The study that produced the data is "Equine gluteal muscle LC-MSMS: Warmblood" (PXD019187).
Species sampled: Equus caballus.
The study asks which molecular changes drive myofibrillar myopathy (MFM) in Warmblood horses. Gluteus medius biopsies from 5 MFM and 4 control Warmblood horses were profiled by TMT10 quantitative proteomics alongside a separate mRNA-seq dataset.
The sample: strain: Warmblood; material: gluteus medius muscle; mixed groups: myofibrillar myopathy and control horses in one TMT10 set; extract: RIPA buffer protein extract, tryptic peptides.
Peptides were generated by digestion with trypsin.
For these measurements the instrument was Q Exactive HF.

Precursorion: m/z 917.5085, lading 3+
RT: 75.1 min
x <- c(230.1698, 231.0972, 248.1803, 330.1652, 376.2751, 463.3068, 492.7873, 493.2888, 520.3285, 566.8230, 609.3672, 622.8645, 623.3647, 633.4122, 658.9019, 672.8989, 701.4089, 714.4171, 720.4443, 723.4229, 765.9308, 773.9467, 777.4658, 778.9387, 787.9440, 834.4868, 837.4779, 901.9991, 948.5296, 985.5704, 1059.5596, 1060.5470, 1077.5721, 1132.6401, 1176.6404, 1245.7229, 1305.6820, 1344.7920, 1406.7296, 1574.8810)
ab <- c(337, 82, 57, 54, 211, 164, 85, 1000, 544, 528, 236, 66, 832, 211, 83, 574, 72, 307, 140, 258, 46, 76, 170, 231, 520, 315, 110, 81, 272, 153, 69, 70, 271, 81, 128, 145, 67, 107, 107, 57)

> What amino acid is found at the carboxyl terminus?
That is lysine (K).

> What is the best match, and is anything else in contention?
#1 (+229.16)-EK(+229.16)GPDFLVTEVENGGSLGSK(+229.16), strong

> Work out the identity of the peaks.
mz,ion
230.1698,tag ion
231.0972,int TE
330.1652,int VTE
376.2751,y(1)
463.3068,y(2)
493.2888,b(5)++
520.3285,y(3)
566.8230,b(6)++
623.3647,b(7)++
633.4122,y(4)
672.8989,b(8)++
714.4171,b(9)-H2O++
720.4443,y(5)
723.4229,b(9)++
777.4658,y(6)
778.9387,b(10)-H2O++
787.9440,b(10)++
834.4868,y(7)
837.4779,b(11)++
901.9991,b(12)++
948.5296,y(8)
985.5704,b(5)
1059.5596,b(16)++
1060.5470,y(9)-NH3
1077.5721,y(9)
1132.6401,b(6)
1176.6404,y(10)
1245.7229,b(7)
1305.6820,y(11)
1344.7920,b(8)
1406.7296,y(12)
1574.8810,b(10)

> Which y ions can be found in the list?
y1, y2, y3, y4, y5, y6, y7, y8, y9, y10, y11 and y12.

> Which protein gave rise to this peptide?
Pyruvate kinase (PKM, A0A3Q2I196), residues 253 to 272.

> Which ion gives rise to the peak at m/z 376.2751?
You are looking at y(1) at m/z 376.2751, which corresponds to the last residue (K), charge 1+.